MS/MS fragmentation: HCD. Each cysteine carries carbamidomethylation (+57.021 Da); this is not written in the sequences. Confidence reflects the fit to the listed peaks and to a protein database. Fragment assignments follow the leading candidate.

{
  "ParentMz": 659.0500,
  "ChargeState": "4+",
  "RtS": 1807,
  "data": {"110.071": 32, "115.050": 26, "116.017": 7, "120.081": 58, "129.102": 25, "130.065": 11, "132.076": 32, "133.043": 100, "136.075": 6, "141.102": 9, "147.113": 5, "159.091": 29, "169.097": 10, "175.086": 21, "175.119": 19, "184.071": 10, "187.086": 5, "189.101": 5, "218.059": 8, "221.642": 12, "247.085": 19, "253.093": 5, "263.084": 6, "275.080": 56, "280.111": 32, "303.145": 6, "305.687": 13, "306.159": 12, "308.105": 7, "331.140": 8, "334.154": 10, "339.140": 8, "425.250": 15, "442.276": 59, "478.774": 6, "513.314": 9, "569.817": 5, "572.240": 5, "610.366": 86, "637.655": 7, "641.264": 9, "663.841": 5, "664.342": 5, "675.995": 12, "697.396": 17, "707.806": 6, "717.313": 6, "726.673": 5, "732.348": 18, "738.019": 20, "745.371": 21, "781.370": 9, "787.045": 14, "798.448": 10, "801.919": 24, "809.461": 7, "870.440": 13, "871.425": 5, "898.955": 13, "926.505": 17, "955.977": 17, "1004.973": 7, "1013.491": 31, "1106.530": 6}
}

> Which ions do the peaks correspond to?
y(1) at 175.12, y(4) at 442.28, y(4)++ at 221.64, y(5) at 513.31, y(6) at 610.37, y(6)++ at 305.69, y(7) at 697.40, y(8) at 798.45, y(9) at 926.51, y(12)++ at 663.84, y(13)++ at 745.37, y(14)++ at 801.92, y(15)++ at 870.44, y(16)++ at 898.96, y(17)++ at 955.98, y(17)+++ at 637.66, y(18)++ at 1013.49, y(18)+++ at 676.00, y(19)++ at 1106.53, y(19)+++ at 738.02, y(20)+++ at 787.05, b(2) at 115.05, b(3) at 275.08, y(4)-NH3 at 425.25, y(18)-NH3++ at 1004.97, a(3) at 247.09, internal PA-CO at 141.10, internal PA at 169.10, internal GC at 218.06, internal CF-CO at 280.11, internal FW-CO at 306.16, internal CF at 308.11, internal FW at 334.15, immonium H at 110.07, immonium F at 120.08, immonium C(cam) at 133.04, immonium Y at 136.08, immonium W at 159.09, y(12)++ isotope at 664.34

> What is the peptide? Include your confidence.
GGCFWDNGHLYREDQTSPAPGLR (0.90)

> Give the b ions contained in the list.
b2 and b3.

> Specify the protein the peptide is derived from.
Phosphoinositide-3-kinase-interacting protein 1 (PIK3IP1, Q96FE7), residues 23 to 45.

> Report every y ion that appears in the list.
y1, y4, y5, y6, y7, y8, y9, y12, y13, y14, y15, y16, y17, y18, y19 and y20.